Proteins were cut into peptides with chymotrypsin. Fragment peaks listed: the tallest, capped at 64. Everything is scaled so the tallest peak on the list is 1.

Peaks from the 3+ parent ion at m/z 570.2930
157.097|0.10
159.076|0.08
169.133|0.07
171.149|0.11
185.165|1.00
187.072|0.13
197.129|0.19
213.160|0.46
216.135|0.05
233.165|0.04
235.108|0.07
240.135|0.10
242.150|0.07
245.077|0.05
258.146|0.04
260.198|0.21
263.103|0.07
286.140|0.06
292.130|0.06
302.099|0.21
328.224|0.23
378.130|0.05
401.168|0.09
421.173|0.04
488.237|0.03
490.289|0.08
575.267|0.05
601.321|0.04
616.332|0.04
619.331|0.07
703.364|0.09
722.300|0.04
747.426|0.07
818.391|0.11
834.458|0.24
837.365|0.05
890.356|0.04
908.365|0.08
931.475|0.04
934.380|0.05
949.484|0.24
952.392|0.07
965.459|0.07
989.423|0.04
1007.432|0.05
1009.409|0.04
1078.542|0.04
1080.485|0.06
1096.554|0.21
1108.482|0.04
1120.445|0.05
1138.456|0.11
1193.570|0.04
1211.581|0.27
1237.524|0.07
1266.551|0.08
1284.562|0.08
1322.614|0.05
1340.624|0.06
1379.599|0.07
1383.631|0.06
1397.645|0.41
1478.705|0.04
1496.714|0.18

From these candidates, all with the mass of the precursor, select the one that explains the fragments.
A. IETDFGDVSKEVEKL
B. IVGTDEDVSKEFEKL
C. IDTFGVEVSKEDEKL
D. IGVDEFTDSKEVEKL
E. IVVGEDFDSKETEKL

Candidate E, IVVGEDFDSKETEKL. Matched ions (b and y): 1 for A, 3 for B, 1 for C, 1 for D and 12 for E.

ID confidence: very high
Identified fragments: int VG 157.10, int GE-CO 159.08, a2 185.17, int GE 187.07, b2 213.16, int SK 216.14, int DF-CO 235.11, int KE-H2O 240.14, int ED 245.08, int KE 258.15, y2 260.20, int DF 263.10, int VGE 286.14, int GED 302.10, int DFD 378.13, int VGED 401.17, int KETE 488.24, y4 490.29, y5-H2O 601.32, y5 619.33, y6 747.43, y7 834.46, y8-H2O 931.48, y8 949.48, y9-H2O 1078.54, y9 1096.55, y10-H2O 1193.57, y10 1211.58, y11-H2O 1322.61, y11 1340.62, y12 1397.65, y13-H2O 1478.71, y13 1496.71